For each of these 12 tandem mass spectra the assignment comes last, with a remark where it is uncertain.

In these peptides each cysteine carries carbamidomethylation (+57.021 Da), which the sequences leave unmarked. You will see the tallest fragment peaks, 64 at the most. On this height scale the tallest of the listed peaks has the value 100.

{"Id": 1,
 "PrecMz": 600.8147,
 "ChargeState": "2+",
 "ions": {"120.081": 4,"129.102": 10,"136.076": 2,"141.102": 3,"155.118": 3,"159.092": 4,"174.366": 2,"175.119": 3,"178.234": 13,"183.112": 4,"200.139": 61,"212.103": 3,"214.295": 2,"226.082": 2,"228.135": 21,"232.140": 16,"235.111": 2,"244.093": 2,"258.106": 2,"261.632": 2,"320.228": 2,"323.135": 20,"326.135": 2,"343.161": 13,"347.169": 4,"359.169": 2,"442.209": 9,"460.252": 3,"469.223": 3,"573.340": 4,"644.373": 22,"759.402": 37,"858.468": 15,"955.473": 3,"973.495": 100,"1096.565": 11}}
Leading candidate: NIDVN[Deamidated]ALIDGR (very strong, 99%)
Calculated monoisotopic mass: 1199.6146 Da | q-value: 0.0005
Assigned peaks:
mz,ion
973.495,y9
200.139,a2
759.402,y7
644.373,y6
228.135,b2
232.140,y2
858.468,y8
343.161,b3
573.340,y5
347.169,y3
460.252,y4
175.119,y1
326.135,b3-17

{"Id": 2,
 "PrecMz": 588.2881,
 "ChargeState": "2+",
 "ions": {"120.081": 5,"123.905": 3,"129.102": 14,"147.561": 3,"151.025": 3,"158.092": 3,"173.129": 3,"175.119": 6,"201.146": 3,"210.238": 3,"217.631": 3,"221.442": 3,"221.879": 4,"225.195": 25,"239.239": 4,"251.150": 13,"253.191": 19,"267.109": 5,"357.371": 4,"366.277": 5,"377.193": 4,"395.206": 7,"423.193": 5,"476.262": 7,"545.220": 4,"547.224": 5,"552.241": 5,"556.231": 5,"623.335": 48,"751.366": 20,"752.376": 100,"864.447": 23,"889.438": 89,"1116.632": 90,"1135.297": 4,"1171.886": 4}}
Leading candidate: GDLHEFLMGR at M+1 (very strong, 99%)
Calculated monoisotopic mass: 1173.5601 Da | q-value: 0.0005
Assigned peaks:
mz,ion
752.376,y6
889.438,y7
623.335,y5
251.150,internal LH
395.206,a4
476.262,y4
175.119,y1
267.109,internal HE
423.193,b4
120.081,imm. F
552.241,b5
158.092,y1-17

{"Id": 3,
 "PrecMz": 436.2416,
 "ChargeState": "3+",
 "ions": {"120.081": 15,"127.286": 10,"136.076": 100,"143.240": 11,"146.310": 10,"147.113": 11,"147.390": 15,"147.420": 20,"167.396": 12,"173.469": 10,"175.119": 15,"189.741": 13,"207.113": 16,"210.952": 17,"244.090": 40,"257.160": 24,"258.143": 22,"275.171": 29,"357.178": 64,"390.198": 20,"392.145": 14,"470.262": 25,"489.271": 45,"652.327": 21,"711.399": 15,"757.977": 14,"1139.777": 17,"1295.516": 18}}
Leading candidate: ENLIIAYVDQK at M+1 (very strong, 99%)
Calculated monoisotopic mass: 1304.6976 Da | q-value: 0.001
Assigned peaks:
mz,ion
136.076,imm. Y
357.178,b3
489.271,y4
244.090,b2
275.171,y2
470.262,b4
257.160,y2-18
258.143,y2-17
652.327,y5
390.198,y3
147.113,y1

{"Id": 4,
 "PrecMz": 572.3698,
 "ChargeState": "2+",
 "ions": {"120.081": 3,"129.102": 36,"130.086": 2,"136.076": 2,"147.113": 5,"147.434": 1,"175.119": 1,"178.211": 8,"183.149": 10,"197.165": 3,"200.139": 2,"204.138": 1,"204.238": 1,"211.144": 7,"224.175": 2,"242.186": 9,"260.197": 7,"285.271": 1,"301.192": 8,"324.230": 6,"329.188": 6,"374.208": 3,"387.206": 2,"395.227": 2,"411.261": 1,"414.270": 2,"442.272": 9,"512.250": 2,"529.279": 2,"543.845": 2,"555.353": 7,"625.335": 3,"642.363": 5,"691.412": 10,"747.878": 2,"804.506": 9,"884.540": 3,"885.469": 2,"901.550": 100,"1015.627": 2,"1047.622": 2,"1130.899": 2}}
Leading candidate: KLPLGNFLLK at M+1 (very strong, 99%)
Calculated monoisotopic mass: 1141.7223 Da | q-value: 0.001
Assigned peaks:
mz,ion
901.550,y8
129.102,y1-18
183.149,internal LP-28
691.412,y6
442.272,b8^2
242.186,b2
804.506,y7
211.144,internal LP
260.197,y2
324.230,internal LPL
147.113,y1
642.363,internal PLGNFL
120.081,imm. F
529.279,internal PLGNF
224.175,b2-18
130.086,y1-17

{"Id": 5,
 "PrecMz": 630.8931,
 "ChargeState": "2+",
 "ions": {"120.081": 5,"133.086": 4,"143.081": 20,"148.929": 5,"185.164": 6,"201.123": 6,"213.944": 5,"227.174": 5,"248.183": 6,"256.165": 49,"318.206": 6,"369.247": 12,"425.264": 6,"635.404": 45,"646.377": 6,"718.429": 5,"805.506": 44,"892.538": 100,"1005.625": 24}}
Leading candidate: [Carbamyl]-VLISGLPLHIR (strong, 85%)
Calculated monoisotopic mass: 1259.7714 Da | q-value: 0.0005
Assigned peaks:
mz,ion
892.538,y8
256.165,b2
635.404,y5
805.506,y7
1005.625,y9
143.081,b1
369.247,b3
201.123,internal IS
425.264,y3
318.206,y5^2
227.174,internal LI

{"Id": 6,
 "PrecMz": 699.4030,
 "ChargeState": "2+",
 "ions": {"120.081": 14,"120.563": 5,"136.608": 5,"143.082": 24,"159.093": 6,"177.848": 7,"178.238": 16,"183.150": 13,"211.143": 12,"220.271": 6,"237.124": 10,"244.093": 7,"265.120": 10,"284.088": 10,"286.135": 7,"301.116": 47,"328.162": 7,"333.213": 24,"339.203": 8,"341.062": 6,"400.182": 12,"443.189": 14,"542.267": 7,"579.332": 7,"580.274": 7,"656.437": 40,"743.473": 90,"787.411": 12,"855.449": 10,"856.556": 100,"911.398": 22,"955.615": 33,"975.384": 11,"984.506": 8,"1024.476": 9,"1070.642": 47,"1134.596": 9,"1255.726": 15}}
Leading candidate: [Carbamyl]-VGQDVISPLISVK (strong, 85%)
Calculated monoisotopic mass: 1396.7926 Da | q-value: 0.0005
Assigned peaks:
mz,ion
856.556,y8
743.473,y7
301.116,internal GQD
1070.642,y10
656.437,y6
955.615,y9
143.082,b1
333.213,y3
1255.726,y12
443.189,b4
183.150,internal PL-28
400.182,internal GQDV
211.143,internal PL
1134.596,b11-18
244.093,internal QD
542.267,b5
328.162,b3

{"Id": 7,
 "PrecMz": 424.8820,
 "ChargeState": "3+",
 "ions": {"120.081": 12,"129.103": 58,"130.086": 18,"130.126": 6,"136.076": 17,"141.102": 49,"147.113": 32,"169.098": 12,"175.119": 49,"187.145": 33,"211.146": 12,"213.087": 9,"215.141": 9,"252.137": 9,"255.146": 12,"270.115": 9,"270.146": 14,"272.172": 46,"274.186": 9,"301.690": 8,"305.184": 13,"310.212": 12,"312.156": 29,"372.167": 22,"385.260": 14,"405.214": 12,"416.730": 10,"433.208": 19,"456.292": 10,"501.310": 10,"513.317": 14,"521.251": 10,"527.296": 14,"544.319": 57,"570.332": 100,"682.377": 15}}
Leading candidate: SFHMQAGGAIPR at M+1 (very strong, 99%)
Calculated monoisotopic mass: 1270.6241 Da | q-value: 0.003
Assigned peaks:
mz,ion
570.332,y6
175.119,y1
272.172,y2
372.167,b3
513.317,y5
385.260,y3
120.081,imm. F
255.146,y2-17
456.292,y4

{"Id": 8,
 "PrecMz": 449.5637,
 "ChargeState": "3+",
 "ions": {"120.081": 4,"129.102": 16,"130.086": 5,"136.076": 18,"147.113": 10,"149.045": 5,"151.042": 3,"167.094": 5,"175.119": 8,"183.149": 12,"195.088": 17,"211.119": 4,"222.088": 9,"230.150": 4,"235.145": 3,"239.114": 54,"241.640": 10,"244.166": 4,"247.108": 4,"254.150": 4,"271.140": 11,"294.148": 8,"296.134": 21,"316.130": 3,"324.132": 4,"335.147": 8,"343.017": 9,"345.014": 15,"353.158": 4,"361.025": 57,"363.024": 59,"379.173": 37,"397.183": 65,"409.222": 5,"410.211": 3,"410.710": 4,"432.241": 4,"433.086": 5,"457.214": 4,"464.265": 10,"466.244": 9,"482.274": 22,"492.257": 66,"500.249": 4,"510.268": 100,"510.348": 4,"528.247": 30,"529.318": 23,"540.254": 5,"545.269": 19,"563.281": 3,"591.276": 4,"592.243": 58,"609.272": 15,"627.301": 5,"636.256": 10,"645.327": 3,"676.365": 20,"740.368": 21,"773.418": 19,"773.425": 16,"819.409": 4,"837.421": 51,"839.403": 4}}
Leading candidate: THGTIPLST[Dehydrated]YM[Oxidation]K (moderate, 80%) or THGTIPLS[Dehydrated]TYM[Oxidation]K (very weak, 5%)
Localization is not certain.
Assigned peaks under the best match:
mz,ion
510.268,b5
492.257,b5-18
397.183,b4
239.114,b2
837.421,y7
379.173,b4-18
482.274,a5
740.368,y6
296.134,b3
676.365,y6-64
773.418,y7-64
136.076,imm. Y
195.088,internal HG
129.102,y1-18
609.272,y5-18
147.113,y1
294.148,y2
540.254,y4
167.094,internal HG-28
130.086,y1-17
409.222,internal HGTI
211.119,a2
457.214,y3
819.409,y7-18
247.108,internal T[Dehydrated]Y
230.150,y2-64
563.281,y5-64
410.211,y7-18^2

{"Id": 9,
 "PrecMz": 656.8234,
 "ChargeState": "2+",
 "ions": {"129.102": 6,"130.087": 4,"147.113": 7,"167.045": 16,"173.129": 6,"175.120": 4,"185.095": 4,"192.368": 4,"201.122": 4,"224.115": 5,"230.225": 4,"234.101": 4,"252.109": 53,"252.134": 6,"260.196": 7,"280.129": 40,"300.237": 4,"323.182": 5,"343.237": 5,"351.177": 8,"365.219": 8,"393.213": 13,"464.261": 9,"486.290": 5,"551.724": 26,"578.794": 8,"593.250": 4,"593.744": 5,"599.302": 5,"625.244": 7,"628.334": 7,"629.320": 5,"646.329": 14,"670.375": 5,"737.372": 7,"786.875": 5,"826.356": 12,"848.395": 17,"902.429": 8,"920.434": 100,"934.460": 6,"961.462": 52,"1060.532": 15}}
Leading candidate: GGHVLSDCPELK at M+1 (very strong, 99%)
Calculated monoisotopic mass: 1310.6289 Da | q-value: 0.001
Assigned peaks:
mz,ion
252.109,b3
961.462,y8
848.395,y7
1060.532,y9
646.329,y5
826.356,b8
464.261,b5
351.177,b4
260.196,y2
147.113,y1
129.102,y1-18
486.290,y4
224.115,a3
599.302,y10^2
323.182,a4
234.101,b3-18
130.087,y1-17

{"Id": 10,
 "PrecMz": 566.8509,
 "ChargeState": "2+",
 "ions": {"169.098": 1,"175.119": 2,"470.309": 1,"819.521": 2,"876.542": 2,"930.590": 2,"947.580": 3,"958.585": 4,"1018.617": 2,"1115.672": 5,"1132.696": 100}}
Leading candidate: PAAGPLRPVVR (strong, 90%)
Calculated monoisotopic mass: 1131.6877 Da | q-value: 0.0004
Assigned peaks:
mz,ion
1132.696,precursor
958.585,b10
947.580,y9-17
175.119,y1
876.542,y8-17
930.590,a10
1018.617,y10-17
819.521,y7-17
169.098,b2
470.309,y4

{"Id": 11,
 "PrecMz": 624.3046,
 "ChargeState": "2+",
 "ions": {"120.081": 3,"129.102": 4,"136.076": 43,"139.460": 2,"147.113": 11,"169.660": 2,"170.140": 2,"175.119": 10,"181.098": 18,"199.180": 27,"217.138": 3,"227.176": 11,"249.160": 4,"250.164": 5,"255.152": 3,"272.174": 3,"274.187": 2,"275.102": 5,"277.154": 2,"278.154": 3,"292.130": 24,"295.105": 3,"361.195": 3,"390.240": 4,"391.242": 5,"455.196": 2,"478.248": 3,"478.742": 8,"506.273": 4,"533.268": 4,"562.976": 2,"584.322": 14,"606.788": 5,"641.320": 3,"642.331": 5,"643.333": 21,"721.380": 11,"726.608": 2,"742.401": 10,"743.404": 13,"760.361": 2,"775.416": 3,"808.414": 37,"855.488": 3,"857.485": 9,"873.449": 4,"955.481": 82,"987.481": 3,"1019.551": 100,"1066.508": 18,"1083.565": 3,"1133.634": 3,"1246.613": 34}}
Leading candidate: YQFSHYFVR at M+1 (very strong, 99%)
Calculated monoisotopic mass: 1245.5931 Da | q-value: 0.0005
Assigned peaks:
mz,ion
955.481,y7
136.076,imm. Y
808.414,y6
1246.613,precursor
292.130,b2
1066.508,y8-17
584.322,y4
721.380,y5
175.119,y1
275.102,b2-17
533.268,y8-18^2
120.081,imm. F
478.248,y7^2
361.195,y5^2
274.187,y2

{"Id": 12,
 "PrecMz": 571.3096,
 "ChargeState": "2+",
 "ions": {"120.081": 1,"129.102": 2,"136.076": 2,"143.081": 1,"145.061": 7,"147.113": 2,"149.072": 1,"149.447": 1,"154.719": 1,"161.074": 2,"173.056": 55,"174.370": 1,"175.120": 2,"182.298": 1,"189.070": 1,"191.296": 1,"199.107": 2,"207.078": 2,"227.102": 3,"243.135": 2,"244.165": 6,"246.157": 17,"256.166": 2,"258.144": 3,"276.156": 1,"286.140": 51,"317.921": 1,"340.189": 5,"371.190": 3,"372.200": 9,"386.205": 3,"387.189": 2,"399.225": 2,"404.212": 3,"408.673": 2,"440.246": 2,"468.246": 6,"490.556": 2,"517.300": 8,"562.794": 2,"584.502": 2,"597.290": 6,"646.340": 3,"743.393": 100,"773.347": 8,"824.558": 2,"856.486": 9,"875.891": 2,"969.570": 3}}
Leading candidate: [Carbamyl]-ELLPEIQEK (strong, 90%)
Calculated monoisotopic mass: 1140.6027 Da | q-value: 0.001
Assigned peaks:
mz,ion
743.393,y6
173.056,b1
286.140,b2
856.486,y7
372.200,y6^2
517.300,y4
145.061,a1
468.246,internal PEIQ
597.290,internal PEIQE
340.189,internal LPE
227.102,internal PE
969.570,y8
646.340,y5
386.205,y3-18
404.212,y3
258.144,a2
371.190,internal EIQ
129.102,y1-18
387.189,y3-17
147.113,y1
562.794,precursor-17^2
399.225,b3
243.135,internal EI
199.107,internal PE-28
276.156,y2

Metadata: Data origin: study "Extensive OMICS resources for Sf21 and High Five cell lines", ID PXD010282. The study covers Spodoptera frugiperda and Trichoplusia ni. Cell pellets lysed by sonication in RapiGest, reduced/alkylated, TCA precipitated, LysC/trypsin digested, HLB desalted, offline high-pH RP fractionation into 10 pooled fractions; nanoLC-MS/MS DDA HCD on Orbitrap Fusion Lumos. Proteins were cut into peptides with trypsin. Peaks come from MaxQuant's processed lists, in which most multiply charged fragments are given as 1+.